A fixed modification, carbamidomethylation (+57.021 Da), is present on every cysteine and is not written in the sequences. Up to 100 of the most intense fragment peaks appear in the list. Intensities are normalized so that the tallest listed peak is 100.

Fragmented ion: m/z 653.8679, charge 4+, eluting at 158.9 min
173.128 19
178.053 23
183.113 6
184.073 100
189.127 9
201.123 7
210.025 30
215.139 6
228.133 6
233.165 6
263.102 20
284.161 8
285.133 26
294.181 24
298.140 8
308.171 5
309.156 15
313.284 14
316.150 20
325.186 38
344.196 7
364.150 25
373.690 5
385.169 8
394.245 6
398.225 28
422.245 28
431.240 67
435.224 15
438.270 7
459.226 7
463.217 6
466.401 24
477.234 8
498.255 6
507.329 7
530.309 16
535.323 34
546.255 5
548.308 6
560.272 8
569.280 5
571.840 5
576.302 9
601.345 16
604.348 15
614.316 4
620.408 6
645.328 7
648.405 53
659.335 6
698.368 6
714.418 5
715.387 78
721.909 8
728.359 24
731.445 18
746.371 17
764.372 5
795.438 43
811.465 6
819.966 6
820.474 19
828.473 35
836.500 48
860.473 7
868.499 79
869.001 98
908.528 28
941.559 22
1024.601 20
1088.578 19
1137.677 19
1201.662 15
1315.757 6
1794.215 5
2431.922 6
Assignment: VTDFLTSLPPNLLLM[+15.9949]LINAVHFK
Match probability: 99%
Modified residues: oxidation on M15
Order not shown by the fragments: V1-T2, T6-L8, P10-N11, F22-K23
Fragment ions:
294.18	y2
431.24	y3
530.31	y4
601.35	y5
715.39	y6
828.47	y7
941.56	y8
1088.58	y9
1201.66	y10
714.42	y12++
819.97	y14++
868.50	y15++
201.12	b2
316.15	b3
463.22	b4
576.30	b5
698.37	y6-NH3
1137.68	y10-CH4SO
811.47	y14-NH3++
836.50	y15-CH4SO++
183.11	b2-H2O
298.14	b3-H2O
659.34	b6-H2O
746.37	b7-H2O
173.13	a2
435.22	a4
548.31	a5
308.17	int AVH
309.16	int PPN
325.19	int PNL
364.15	int TDF
438.27	int PNLL
477.23	int TDFL
535.32	int PPNLL
648.41	int PPNLLL
869.00	y15++ 13C

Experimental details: Sample origin: Salmo salar. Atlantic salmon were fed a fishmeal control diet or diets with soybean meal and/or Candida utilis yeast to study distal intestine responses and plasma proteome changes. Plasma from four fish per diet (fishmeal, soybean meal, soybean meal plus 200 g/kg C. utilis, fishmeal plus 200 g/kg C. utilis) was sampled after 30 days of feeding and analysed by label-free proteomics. The sample: material: blood plasma. The peptides result from digestion with trypsin. Measurements were performed with Q Exactive as the instrument.